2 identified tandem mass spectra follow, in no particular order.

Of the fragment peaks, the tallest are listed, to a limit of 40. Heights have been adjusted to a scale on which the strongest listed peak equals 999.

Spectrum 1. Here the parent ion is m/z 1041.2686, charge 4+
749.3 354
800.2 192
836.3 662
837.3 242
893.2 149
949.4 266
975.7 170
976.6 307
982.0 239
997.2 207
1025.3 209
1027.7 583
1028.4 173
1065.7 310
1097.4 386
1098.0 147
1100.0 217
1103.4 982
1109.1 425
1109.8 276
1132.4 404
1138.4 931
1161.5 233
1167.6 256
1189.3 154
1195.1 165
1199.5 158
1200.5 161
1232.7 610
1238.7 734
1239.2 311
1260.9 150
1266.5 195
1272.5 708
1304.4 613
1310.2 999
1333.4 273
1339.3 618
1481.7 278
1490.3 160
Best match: VQWKVDNALQSGNSQESVTEQDSKDSTYSLSSTLTLSK with an M+1 precursor (confidence 85%)
Fragment ions: 1310.2 = b36+++; 1138.4 = b31+++; 1238.7 = b34+++; 1272.5 = b35+++; 836.3 = y8; 1109.1 = b30+++; 749.3 = y7; 1481.7 = b27++; 949.4 = y9; 837.3 = y8 13C; 1490.3 = y28++; 1199.5 = y11; 1189.3 = y22++; 893.2 = b16++; 1098.0 = y31+++

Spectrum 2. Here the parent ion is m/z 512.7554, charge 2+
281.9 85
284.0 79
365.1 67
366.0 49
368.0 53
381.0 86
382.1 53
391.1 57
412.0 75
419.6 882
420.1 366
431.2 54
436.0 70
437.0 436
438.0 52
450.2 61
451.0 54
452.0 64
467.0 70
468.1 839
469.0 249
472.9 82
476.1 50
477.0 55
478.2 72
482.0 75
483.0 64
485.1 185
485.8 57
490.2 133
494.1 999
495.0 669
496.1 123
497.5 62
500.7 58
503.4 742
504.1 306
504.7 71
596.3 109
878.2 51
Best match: ADNKQSSFK (confidence 99%)
Fragment ions: 419.6 = y7++; 468.1 = y4; 503.4 = precursor-H2O++; 469.0 = y4 13C; 596.3 = y5; 381.0 = y3; 284.0 = b3-NH3; 412.0 = b4-NH3; 450.2 = y4-H2O; 878.2 = b8

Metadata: The sample originates from Homo sapiens. The study asks which serum proteins travel with IgA1 in circulating immune complexes in IgA nephropathy. Serum IgA1 from patients and healthy controls was purified and separated by size exclusion chromatography into three molecular forms: immune complexes, polymeric IgA1 and monomeric IgA1. Each form was proteolytically digested and its proteome profiled by LC-MS. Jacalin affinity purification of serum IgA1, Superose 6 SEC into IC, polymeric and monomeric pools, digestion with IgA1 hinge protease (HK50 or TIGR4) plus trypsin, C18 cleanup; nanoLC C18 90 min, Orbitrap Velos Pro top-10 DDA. The protease here was trypsin. The measurements were made on LTQ Orbitrap Velos. Fragment tolerance: 0.5 m/z.